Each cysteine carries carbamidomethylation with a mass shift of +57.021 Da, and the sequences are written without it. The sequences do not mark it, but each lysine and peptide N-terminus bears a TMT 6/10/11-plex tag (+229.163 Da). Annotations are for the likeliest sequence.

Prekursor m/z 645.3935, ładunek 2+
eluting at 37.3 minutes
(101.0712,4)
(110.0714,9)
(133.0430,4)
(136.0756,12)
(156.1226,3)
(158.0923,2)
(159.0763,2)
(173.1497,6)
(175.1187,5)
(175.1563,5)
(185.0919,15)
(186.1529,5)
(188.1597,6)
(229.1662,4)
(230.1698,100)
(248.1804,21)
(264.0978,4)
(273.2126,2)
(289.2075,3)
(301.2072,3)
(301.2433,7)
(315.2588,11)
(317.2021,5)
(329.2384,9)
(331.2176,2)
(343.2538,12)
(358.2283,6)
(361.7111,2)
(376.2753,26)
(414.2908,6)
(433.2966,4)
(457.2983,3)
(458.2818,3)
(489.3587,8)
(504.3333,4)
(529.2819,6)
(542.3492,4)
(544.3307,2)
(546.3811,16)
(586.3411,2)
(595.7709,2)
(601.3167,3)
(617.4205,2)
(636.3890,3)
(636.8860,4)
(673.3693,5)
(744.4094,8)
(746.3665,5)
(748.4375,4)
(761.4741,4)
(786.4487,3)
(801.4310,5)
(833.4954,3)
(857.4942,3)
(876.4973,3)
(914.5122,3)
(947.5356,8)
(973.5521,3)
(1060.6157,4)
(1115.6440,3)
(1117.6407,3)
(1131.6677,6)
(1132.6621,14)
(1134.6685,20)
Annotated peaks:
y1 +K: 376.2753
y2 +G: 433.2966
y3 +A: 504.3333
y4 +I: 617.4205
y6 +SE: 833.4954
b1 +V: 329.2384
b2 +Q: 457.2983
b3 +S: 544.3307
b4 +E: 673.3693
b5 +I: 786.4487
b6 +A: 857.4942
b7 +G: 914.5122
a1: 301.2433
prec-H2O 2+: 636.3890
prec-NH3 2+: 636.8860
immonium Q: 101.0712
intact tag: 230.1698
First choice: VQSEIAGK
Confidence: high
Mods: only the fixed ones; Formula: C51[13C]8H102N12[15N]2O17; Matched intensity: 39%

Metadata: The proteins were cleaved with trypsin. Acquired on Q Exactive with HCD.